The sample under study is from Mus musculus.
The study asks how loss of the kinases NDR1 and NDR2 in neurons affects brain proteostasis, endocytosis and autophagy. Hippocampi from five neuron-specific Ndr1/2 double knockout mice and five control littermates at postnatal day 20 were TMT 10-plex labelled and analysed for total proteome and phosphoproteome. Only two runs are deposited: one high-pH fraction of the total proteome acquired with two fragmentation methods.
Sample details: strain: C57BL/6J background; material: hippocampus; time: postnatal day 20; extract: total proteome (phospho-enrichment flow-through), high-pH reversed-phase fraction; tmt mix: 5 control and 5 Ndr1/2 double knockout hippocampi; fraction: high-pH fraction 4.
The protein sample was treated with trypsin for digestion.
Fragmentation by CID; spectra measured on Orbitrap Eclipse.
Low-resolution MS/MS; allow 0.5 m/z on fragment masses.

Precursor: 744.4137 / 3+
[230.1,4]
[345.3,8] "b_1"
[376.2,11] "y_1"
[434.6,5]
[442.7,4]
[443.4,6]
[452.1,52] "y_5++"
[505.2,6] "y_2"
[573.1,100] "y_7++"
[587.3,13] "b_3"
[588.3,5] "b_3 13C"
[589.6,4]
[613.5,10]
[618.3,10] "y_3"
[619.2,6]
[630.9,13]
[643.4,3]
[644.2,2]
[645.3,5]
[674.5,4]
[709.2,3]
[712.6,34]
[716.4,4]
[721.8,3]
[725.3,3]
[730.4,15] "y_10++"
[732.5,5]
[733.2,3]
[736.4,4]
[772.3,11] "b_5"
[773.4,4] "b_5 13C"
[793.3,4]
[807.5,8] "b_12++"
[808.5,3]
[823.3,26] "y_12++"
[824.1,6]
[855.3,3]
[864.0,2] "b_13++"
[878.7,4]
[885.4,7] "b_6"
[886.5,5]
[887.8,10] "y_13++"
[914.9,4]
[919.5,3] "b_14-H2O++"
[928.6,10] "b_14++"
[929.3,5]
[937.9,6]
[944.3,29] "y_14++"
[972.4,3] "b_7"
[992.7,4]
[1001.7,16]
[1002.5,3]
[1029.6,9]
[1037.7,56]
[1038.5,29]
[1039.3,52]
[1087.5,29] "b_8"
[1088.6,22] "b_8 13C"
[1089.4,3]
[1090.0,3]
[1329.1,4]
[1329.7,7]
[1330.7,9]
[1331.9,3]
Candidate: [TMT6plex]-DLEGQLSDLEQRLEK[TMT6plex]
Chance of being right: 99%
Formula: C90[13C]8H165N23[15N]2O33
Precursor error: -0.8 ppm
Intensity explained: 51%
Precursor neutral mass: 2230.219 Da